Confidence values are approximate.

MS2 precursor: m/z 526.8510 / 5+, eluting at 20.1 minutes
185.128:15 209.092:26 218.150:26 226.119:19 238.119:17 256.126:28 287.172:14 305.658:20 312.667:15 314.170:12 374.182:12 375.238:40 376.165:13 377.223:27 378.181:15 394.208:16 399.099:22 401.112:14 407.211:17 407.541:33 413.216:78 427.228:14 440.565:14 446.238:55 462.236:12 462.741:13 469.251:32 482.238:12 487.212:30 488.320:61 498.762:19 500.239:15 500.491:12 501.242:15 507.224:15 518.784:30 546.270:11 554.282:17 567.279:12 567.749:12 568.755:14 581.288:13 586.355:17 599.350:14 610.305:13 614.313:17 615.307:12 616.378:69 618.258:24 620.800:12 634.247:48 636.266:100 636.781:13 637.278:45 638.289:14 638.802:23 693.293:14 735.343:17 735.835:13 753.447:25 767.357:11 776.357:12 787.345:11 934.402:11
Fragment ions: 375.238 [y3], 377.223 [y6++], 487.212 [b4], 488.320 [y4], 498.762 [y8++], 501.242 [y20^5], 554.282 [y9-H2O++], 581.288 [b9++], 599.350 [y5-NH3], 615.307 [y15+++], 616.378 [y5], 620.800 [y10++], 638.802 [b10++], 735.343 [y12++], 753.447 [y6], 776.357 [y13-NH3++], 787.345 [b6], 934.402 [b7]
Ranking:
  [+57.0215]-ADKDYHFKVDNDENEHQLSLR, probability 50%
  ADK[+57.0215]DYHFKVDNDENEHQLSLR, probability 10%
Localization is not certain.
Precursor neutral mass: 2629.219 Da

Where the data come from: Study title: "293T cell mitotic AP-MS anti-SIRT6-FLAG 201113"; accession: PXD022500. The analysed material came from Homo sapiens. Conditions of this sample: strain: HEK293T; material: cells; treatment: paclitaxel (mitotic arrest); time: mitosis; medium: DMEM with 10% fetal bovine serum; extract: anti-FLAG immunoprecipitation, in-gel digest. For digestion, trypsin was used. Instrument: Q Exactive HF; fragmentation: HCD.